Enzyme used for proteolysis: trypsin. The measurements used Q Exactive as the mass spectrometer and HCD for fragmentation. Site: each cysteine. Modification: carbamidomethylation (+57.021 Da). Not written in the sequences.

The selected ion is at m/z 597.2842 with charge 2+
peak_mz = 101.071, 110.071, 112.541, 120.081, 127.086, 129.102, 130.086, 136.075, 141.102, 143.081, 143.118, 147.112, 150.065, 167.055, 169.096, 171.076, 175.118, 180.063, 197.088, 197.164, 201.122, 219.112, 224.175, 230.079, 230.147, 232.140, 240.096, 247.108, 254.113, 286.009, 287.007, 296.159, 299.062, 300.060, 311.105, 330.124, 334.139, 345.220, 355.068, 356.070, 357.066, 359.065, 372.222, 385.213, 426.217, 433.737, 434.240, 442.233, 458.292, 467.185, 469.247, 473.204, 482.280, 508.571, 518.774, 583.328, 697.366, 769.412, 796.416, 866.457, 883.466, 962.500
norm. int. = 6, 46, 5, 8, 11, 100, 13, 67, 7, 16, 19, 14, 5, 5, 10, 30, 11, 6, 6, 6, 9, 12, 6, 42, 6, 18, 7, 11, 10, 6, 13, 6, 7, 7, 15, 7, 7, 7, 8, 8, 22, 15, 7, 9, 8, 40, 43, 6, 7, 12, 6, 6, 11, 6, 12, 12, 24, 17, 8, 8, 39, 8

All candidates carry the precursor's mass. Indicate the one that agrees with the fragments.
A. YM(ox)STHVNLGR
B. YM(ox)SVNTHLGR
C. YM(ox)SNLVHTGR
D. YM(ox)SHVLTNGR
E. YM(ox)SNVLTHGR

Choose B, YM(ox)SVNTHLGR. The counts of b and y ions that match are 6 for A, 9 for B, 5 for C, 5 for D and 6 for E.

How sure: fairly confident
What each peak is: {"136.08": "Imm-Y", "110.07": "Imm-H", "883.47": "y8+", "697.37": "y6+", "232.14": "y2+", "311.11": "b2+", "583.33": "y5+", "175.12": "y1+", "247.11": "b2-CH4SO+", "482.28": "y4+", "866.46": "y8-NH3+", "345.22": "y3+", "334.14": "b3-CH4SO+", "442.23": "y8++", "473.20": "b8-NH3++"}